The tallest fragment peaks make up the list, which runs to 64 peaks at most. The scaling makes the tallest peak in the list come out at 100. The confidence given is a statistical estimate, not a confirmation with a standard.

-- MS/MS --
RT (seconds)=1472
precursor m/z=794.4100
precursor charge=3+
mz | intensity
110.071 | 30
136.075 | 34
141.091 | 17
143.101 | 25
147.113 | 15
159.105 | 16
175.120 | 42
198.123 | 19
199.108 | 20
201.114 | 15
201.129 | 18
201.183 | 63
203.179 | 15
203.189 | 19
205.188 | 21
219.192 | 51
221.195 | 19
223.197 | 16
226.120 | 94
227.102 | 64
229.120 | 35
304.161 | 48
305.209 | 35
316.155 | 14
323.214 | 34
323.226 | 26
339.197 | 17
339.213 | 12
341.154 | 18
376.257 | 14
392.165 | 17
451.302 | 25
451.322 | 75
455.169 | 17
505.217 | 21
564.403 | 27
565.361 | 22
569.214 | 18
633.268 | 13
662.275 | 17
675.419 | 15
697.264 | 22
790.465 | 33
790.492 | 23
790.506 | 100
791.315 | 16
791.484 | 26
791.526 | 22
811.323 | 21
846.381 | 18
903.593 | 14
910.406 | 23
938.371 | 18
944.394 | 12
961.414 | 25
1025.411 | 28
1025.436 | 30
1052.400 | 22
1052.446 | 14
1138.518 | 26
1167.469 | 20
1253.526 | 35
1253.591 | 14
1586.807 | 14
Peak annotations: H immonium at 110.071 | y1 at 451.322 | b3 at 455.169 | b4-CH4SO at 505.217 | y2 at 564.403 | b4 at 569.214 | b5 at 697.264 | y4 at 790.492 | b6 at 811.323 | b7-CH4SO at 846.381 | y5 at 903.593 | b8-CH4SO at 961.414 | b8 at 1025.411 | b10 at 1253.526
Leading candidate: [+42.0106]-M[+15.9949]QHNQNVDIDPQLPEIK[+304.2054]
Confidence in the match: good
Also possible: none found
Modified residues: acetylation on the N-terminus, oxidation on M1 and an iTRAQ 8-plex tag on K17
Monoisotopic mass: 2380.2000 Da
Precursor error: +3.4 ppm
Cleavages seen: 10 of 16
Residues the ladder does not order: M1-H3, V7-D8, I9-D10, P11-Q12, P14-E15

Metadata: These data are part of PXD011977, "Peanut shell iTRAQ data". The material is from Arachis hypogaea. Peptides were generated by digestion with trypsin. For these measurements the instrument was TripleTOF 5600.